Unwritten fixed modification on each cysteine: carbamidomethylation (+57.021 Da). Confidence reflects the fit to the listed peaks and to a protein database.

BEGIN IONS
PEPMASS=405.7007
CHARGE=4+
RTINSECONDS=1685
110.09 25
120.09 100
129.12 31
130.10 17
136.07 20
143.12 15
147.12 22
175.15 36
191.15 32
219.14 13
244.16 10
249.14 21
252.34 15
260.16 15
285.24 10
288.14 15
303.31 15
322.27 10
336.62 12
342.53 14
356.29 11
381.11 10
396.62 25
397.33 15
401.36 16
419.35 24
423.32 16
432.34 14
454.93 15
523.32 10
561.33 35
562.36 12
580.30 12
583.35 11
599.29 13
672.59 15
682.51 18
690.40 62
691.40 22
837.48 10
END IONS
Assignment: AFHGEGLAFEEEKR
Reliability: secure, 99%
Molecular formula: C72H106N20O23
Backbone bonds with an ion: 10 of 13
Source protein: Uncharacterized protein (TGME49_234270, S8GEH3)
Protein positions: 57-70
Protein's organism: Toxoplasma gondii
Ions assigned: imm(H) = 110.09, imm(F) = 120.09, y1 = 175.15, a2 = 191.15, b2 = 219.14, y2-18 = 285.24, y2 = 303.31, b3 = 356.29, precursor-18^4 = 401.36, y6^2 = 419.35, y3 = 432.34, y7^2 = 454.93, y4 = 561.33, y4 isotope = 562.36, b6 = 599.29, y5 = 690.40, y5 isotope = 691.40, y6 = 837.48

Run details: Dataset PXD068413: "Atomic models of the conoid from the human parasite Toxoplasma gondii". Organism(s): Toxoplasma gondii. The peptides come from proteins digested with trypsin. Instrument for these spectra: Orbitrap Eclipse. Fragment masses are of low resolution, good to about 0.5 m/z.